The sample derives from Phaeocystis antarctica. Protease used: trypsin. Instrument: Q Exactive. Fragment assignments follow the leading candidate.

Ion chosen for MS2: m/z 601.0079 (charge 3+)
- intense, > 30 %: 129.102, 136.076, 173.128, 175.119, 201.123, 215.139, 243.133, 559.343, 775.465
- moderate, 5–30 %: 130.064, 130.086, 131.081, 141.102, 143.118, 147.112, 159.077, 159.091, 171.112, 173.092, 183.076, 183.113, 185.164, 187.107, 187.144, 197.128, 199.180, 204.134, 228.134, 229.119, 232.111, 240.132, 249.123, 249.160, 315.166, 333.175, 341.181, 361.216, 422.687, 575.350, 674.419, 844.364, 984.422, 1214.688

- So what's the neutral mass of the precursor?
  1800.002 Da. Working: subtract the proton mass 1.00728 from the m/z, then multiply by 3.

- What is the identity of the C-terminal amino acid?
  The residue is arginine (R).

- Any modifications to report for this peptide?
  Negative.

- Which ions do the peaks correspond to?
  175.119: y1 +R, 361.216: y3 +VS, 575.350: y5 +TI, 674.419: y6 +V, 775.465: y7 +T, 159.077: b2 +TG, 341.181: b4-H2O, 131.081: a2

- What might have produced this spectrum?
  TGTVDIPDKVTVTIVSR 99%

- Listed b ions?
  b2.

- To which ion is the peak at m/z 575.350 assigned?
  The peak at m/z 575.350 belongs to y5, i.e. the last 5 residues (TIVSR), charge 1+.

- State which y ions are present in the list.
  y1, y3, y5, y6 and y7.